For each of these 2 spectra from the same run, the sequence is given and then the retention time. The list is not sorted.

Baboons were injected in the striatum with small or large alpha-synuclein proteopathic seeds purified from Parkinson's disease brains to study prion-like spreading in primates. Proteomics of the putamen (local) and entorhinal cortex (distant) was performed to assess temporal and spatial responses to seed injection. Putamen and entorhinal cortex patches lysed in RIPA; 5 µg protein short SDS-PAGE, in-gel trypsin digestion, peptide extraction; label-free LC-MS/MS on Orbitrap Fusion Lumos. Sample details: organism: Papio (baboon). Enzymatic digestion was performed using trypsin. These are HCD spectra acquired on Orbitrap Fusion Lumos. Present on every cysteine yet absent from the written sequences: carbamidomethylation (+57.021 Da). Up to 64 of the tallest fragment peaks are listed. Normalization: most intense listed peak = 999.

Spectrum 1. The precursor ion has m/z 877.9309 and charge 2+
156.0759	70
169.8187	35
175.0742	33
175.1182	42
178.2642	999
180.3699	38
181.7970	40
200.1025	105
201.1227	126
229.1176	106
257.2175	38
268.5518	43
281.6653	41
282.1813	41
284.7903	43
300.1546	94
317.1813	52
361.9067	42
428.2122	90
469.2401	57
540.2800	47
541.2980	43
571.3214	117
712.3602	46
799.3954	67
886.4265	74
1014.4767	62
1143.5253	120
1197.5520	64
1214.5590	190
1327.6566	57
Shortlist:
1. DLAQLAEQSSTAAELAH [0.99]
Matched peaks: 156.0759 is y1 | 200.1025 is int(AQ) | 201.1227 is a2 | 229.1176 is b2 | 300.1546 is b3 | 428.2122 is b4 | 469.2401 is y4 | 540.2800 is y5 | 541.2980 is b5 | 712.3602 is y7 | 799.3954 is y8 | 886.4265 is y9 | 1014.4767 is y10 | 1143.5253 is y11 | 1214.5590 is y12 | 1327.6566 is y13
RT (min): 66.4

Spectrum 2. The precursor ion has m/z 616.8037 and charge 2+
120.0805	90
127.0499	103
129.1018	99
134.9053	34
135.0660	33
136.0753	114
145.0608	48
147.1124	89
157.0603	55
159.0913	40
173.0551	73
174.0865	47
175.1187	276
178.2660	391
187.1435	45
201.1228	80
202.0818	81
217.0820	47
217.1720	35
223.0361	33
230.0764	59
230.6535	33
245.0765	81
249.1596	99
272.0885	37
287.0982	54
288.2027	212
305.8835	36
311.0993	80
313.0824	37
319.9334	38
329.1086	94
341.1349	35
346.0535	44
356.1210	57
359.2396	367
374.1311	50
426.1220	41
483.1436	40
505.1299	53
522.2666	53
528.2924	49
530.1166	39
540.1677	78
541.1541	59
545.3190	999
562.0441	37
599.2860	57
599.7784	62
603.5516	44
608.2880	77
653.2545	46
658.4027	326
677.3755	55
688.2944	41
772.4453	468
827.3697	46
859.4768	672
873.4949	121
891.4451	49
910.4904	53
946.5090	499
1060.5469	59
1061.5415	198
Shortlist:
1. GN[+0.9840]NSSNIWALR [0.90]
2. GNN[+0.9840]SSNIWALR [0.05]
Localization is not certain.
Matched peaks for the first candidate: 145.0608 is a2 | 159.0913 is immonium W | 173.0551 is b2 | 174.0865 is int(NS-CO) | 175.1187 is y1 | 202.0818 is int(NS) | 230.0764 is int(N[+0.9840]N) | 287.0982 is b3 | 288.2027 is y2 | 356.1210 is b4-H2O | 359.2396 is y3 | 374.1311 is b4 | 522.2666 is y9-NH3++ | 528.2924 is y4-NH3 | 545.3190 is y4 | 608.2880 is prec-NH3++ | 658.4027 is y5 | 688.2944 is b7 | 772.4453 is y6 | 859.4768 is y7 | 946.5090 is y8 | 1060.5469 is y9
RT (min): 49.8